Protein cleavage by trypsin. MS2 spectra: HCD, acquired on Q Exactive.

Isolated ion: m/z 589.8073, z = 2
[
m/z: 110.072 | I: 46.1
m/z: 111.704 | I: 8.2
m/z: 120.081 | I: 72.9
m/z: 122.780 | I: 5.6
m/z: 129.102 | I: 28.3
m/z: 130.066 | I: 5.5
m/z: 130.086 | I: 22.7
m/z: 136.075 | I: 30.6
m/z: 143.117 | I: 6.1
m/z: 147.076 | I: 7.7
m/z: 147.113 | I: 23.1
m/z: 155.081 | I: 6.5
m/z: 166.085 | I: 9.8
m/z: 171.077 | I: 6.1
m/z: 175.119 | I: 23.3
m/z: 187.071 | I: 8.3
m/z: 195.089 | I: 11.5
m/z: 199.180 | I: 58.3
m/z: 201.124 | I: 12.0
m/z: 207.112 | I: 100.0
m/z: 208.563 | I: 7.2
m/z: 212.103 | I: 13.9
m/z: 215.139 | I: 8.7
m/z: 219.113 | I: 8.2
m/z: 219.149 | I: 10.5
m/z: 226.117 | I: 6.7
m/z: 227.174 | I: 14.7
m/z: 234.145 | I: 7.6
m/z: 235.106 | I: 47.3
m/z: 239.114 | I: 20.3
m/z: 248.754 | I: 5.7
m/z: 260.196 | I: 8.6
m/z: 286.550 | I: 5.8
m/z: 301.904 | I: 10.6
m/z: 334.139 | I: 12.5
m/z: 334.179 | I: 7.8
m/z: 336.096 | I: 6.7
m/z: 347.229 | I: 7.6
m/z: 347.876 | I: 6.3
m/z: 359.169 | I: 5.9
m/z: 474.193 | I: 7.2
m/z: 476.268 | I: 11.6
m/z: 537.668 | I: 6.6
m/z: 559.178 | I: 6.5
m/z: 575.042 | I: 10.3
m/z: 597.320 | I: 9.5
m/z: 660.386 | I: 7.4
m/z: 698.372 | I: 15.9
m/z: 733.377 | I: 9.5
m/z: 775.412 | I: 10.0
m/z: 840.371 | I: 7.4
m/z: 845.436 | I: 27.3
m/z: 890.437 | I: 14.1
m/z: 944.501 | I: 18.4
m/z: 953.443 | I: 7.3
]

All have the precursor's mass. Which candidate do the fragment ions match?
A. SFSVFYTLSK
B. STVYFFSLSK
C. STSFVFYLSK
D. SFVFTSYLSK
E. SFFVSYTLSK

Which one? D, SFVFTSYLSK.

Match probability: 0.99
Matched peaks: {"imm(F)": 120.08, "y1-H2O": 129.10, "y1-NH3": 130.09, "imm(Y)": 136.08, "y1": 147.11, "internal LS": 201.12, "a2": 207.11, "y2": 234.15, "b2": 235.11, "b3": 334.18, "y3": 347.23, "y5": 597.32, "y6": 698.37, "y7": 845.44, "y8": 944.50}